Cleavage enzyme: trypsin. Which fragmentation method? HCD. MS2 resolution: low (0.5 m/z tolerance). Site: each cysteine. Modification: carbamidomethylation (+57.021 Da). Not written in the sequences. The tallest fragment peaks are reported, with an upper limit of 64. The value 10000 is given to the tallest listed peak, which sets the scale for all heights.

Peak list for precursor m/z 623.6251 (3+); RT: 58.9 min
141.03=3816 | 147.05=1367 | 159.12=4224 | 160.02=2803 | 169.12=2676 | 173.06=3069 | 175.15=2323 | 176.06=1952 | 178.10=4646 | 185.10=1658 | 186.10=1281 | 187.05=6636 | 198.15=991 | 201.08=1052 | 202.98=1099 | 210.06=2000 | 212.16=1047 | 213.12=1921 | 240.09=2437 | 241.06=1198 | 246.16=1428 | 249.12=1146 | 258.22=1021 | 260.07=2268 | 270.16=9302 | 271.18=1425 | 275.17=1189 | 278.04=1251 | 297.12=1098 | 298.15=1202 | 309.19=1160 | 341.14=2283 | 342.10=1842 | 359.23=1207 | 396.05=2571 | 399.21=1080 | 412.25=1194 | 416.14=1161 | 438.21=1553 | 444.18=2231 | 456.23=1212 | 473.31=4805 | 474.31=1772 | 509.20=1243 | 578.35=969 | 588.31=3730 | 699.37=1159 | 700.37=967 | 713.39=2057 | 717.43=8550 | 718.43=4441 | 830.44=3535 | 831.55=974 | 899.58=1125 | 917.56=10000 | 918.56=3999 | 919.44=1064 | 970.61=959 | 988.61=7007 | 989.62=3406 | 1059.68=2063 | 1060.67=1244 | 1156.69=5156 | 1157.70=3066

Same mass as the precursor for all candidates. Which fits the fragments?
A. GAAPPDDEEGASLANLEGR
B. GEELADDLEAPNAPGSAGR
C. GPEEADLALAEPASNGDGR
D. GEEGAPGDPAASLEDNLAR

It's D: GEEGAPGDPAASLEDNLAR. b and y ions with a match: 5 for A, 2 for B, 4 for C and 16 for D.

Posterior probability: 99%
Labelled peaks: 159.12 (a2) | 169.12 (b2-H2O) | 175.15 (y1) | 187.05 (b2) | 246.16 (y2) | 298.15 (b3-H2O) | 359.23 (y3) | 444.18 (b5) | 456.23 (y4-NH3) | 473.31 (y4) | 474.31 (y4 isotope) | 588.31 (y5) | 713.39 (b8 or y14++) | 717.43 (y6) | 718.43 (y6 isotope) | 830.44 (y7) | 831.55 (y7 isotope) | 917.56 (y8) | 918.56 (y8 isotope) | 988.61 (y9) | 989.62 (y9 isotope) | 1059.68 (y10) | 1060.67 (y10 isotope) | 1156.69 (y11) | 1157.70 (y11 isotope)